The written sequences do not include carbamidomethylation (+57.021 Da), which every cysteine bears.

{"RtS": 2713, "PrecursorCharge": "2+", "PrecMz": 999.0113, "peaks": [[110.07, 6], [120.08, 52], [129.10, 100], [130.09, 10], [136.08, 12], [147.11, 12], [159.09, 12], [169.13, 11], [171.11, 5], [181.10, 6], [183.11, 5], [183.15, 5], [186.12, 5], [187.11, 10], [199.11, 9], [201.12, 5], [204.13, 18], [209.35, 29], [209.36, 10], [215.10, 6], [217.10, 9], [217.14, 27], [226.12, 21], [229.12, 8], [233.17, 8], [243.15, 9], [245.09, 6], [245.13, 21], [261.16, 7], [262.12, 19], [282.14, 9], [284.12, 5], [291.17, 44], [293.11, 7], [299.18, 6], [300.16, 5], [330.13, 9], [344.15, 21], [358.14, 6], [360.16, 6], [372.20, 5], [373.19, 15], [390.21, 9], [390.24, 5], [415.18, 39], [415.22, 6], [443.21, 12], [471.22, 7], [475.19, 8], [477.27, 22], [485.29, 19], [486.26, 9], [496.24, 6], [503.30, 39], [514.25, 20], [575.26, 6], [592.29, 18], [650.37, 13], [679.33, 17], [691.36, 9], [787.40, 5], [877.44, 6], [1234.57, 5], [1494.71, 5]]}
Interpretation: FNKLFINNEWVDSVSGK (firm)
PTMs: none
Formula: C92H137N23O27
Theoretical neutral mass: 1996.0054 Da
Error: +1.3 ppm
Measured neutral mass: 1996.008 Da
Matched peaks: [(129.10, "y(1)-H2O"), (120.08, "imm. F"), (291.17, "y(3)"), (503.30, "b(4)"), (477.27, "y(5)"), (262.12, "b(2)"), (485.29, "b(4)-H2O"), (204.13, "y(2)"), (592.29, "y(6)"), (373.19, "b(3)-NH3"), (650.37, "b(5)"), (159.09, "imm. W"), (147.11, "y(1)"), (187.11, "y(2)-NH3"), (130.09, "y(1)-NH3"), (390.21, "b(3)"), (691.36, "y(7)"), (243.15, "internal NK"), (233.17, "internal LF-CO"), (471.22, "internal INNE"), (261.16, "internal LF"), (358.14, "internal NNE"), (877.44, "y(8)"), (215.10, "internal VD"), (245.09, "b(2)-NH3"), (1494.71, "y(13)"), (372.20, "b(3)-H2O"), (186.12, "y(2)-H2O"), (1234.57, "y(11)"), (390.24, "y(4)")]

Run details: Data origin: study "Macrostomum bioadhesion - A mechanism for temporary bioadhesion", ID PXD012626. In terms of species, the sample is from Macrostomum lignano. Recorded for this sample: strain: DV1. Enzyme used for proteolysis: trypsin. Setup: Q Exactive, HCD.